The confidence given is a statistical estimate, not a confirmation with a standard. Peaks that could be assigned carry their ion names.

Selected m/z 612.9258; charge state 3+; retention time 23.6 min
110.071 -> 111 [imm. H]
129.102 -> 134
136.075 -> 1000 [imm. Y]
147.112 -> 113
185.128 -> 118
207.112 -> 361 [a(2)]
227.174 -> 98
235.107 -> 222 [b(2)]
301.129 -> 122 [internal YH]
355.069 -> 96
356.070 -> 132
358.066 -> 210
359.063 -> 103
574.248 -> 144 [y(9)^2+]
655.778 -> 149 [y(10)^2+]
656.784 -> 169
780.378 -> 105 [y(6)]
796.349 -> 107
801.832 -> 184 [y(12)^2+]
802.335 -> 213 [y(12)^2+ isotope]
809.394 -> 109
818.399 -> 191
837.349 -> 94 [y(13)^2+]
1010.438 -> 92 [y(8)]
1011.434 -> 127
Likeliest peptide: YAYEYHDDSGQWFR (prob. 0.90)
Calculated monoisotopic mass: 1835.7540 Da; Observed mass: 1835.756 Da

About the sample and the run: Experimental condition: material: biological traces on historical clothing; extract: SDS-PAGE single band, trypsin digest. Digestion enzyme: trypsin. Data were collected on Orbitrap Astral.